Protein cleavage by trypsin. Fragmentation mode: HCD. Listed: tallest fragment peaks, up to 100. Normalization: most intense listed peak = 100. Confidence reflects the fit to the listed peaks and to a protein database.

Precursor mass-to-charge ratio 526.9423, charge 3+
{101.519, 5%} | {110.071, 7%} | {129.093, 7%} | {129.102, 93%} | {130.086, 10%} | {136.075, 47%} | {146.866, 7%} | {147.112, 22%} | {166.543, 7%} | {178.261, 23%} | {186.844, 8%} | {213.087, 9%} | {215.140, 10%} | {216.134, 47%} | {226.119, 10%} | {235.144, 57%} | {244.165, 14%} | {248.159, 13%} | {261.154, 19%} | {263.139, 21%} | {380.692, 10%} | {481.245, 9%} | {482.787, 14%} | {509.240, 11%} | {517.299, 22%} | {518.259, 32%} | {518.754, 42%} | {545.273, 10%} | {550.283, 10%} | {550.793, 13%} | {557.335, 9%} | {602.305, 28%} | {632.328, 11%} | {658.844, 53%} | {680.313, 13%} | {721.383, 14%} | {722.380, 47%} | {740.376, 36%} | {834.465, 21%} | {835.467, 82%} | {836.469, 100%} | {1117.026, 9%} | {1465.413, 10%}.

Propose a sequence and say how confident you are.
VYLNSQNKEEINK
Match probability: 99%

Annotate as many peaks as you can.
y1-H2O: 129.102
y1-NH3: 130.086
Imm-Y: 136.075
y1: 147.112
a2: 235.144
y2: 261.154
b2: 263.139
y9^2: 545.273
y10^2: 602.305
y5: 632.328
y11^2: 658.844
y12^2: 740.376

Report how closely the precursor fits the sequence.
Calculation gives m/z 526.9423, hence an error of +0.1 ppm.

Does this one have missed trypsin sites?
Uncut after K8; total 1.